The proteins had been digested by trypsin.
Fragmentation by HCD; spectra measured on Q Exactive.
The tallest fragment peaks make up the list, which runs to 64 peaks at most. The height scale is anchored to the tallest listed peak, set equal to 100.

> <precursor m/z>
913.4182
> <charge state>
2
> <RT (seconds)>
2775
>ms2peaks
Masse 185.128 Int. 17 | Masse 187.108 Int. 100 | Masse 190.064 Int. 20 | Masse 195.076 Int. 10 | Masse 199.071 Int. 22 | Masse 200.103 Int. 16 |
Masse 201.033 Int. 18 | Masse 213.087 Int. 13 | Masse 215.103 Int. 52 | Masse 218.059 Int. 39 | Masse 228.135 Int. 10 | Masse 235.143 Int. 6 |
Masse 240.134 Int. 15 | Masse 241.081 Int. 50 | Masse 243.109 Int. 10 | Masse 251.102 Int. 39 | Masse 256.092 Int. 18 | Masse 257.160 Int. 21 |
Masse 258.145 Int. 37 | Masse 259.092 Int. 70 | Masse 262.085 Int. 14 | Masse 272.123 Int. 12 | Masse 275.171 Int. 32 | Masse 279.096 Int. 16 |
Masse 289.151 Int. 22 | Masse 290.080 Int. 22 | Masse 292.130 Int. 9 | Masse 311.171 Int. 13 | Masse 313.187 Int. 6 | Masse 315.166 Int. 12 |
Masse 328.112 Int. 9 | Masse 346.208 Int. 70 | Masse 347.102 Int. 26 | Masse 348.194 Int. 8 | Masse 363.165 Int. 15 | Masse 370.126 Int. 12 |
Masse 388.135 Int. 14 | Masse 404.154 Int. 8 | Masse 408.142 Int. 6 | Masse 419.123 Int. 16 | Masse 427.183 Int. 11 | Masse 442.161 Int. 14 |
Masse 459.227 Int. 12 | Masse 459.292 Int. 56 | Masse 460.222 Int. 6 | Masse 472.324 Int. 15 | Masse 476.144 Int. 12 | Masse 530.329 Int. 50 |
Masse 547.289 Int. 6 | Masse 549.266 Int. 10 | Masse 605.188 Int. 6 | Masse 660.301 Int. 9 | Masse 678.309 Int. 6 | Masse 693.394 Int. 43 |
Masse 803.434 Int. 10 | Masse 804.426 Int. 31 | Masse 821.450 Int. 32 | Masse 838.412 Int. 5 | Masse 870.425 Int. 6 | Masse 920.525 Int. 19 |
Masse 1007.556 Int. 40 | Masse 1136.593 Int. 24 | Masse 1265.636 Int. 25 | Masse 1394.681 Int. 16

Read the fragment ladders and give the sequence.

The 2+ precursor at m/z 913.4182 corresponds to a neutral mass of 1824.822 Da.

y fragments, read from the C-terminus, starting with one water and one proton (19.018):
y2 275.171: +256.153 = a gap consistent with K + Q
y3 346.208: +71.037 = A
y4 459.292: +113.084 = L/I
y5 530.329: +71.037 = A
y6 693.394: +163.065 = Y
y7 821.450: +128.056 = Q
y8 920.525: +99.075 = V
y9 1007.556: +87.031 = S
y10 1136.593: +129.037 = E
y11 1265.636: +129.043 = E
y12 1394.681: +129.045 = E
From the last y ion to the whole peptide (MH+): 431.15 = a gap, not read here

b ions: N-terminus first, starting mass one proton (1.007):
b2 215.103: +214.096 = a gap consistent with D + V
b3 272.123: +57.020 = G

Between the cleavages of b 272.123 and y 1394.681, by the precursor mass: 160.03 = C(+57.02)

Result: {214.096}GC[Carbamidomethyl]EEESVQYALA{256.153}, incomplete where a mass is shown. Any L could be I.

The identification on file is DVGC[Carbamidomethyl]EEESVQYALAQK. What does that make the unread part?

214.096: DV, 214.095 by calculation
256.153: QK, 256.154 by calculation
Total: 1824.820 Da calculated, 1824.822 Da from the precursor.

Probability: 0.99
Ions assigned: internal AL at 185.128, a2 at 187.108, internal GC[Carbamidomethyl]-CO at 190.064, internal AQ at 200.103, b2 at 215.103, internal GC[Carbamidomethyl] at 218.059, internal VQ at 228.135, internal EE-H2O at 241.081, y2-H2O at 257.160, y2-NH3 at 258.145, internal EE at 259.092, internal C[Carbamidomethyl]E-CO at 262.085, b3 at 272.123, y2 at 275.171, internal C[Carbamidomethyl]E at 290.080, internal QY at 292.130, internal LAQ at 313.187, internal SVQ at 315.166, y3 at 346.208, internal GC[Carbamidomethyl]E at 347.102, internal YAL at 348.194, internal QYA at 363.165, internal EEE-H2O at 370.126, internal EEE at 388.135, internal C[Carbamidomethyl]EE at 419.123, y4 at 459.292, internal GC[Carbamidomethyl]EE at 476.144, y5 at 530.329, y6 at 693.394, y7-NH3 at 804.426, y7 at 821.450, y8 at 920.525, y9 at 1007.556, y10 at 1136.593, y11 at 1265.636, y12 at 1394.681